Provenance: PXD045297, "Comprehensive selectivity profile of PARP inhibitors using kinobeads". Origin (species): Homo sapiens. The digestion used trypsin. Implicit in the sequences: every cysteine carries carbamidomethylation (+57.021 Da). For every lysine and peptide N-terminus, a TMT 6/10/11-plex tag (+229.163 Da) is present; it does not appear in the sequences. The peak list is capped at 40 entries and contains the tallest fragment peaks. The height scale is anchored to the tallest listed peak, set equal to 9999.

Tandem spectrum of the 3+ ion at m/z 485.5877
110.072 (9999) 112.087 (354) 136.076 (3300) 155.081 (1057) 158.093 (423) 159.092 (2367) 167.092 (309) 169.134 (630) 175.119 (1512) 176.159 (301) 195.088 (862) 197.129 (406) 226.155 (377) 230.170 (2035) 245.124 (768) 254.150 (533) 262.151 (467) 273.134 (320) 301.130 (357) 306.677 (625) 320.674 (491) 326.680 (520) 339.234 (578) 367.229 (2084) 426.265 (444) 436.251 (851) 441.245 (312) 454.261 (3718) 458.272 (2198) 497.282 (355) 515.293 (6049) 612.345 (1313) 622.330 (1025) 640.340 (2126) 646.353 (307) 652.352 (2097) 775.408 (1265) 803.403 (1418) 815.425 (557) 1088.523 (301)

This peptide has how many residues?
Its length is 10 residues.

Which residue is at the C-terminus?
Arginine (R).

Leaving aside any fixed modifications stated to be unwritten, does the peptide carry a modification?
No reportable modification.

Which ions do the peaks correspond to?
175.119: y(1) +R
262.151: y(2) +S
458.272: y(4) +PV
515.293: y(5) +G
652.352: y(6) +H
326.680: y(6)++
1088.523: y(9) +SWY
367.229: b(1) +H
454.261: b(2) +S
640.340: b(3) +W
320.674: b(3)++
803.403: b(4) +Y
158.093: y(1)-NH3
245.124: y(2)-NH3
441.245: y(4)-NH3
497.282: y(5)-H2O
436.251: b(2)-H2O
622.330: b(3)-H2O
339.234: a(1)
426.265: a(2)
612.345: a(3)
775.408: a(4)
155.081: int. GP
167.092: int. HG-CO
169.134: int. PV-CO
195.088: int. HG
197.129: int. PV
254.150: int. GPV
273.134: int. YH-CO
301.130: int. YH
110.072: H immonium
112.087: R-NH3 immonium
136.076: Y immonium
159.092: W immonium
230.170: tag ion

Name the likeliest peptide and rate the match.
HSWYHGPVSR (prob. 99%)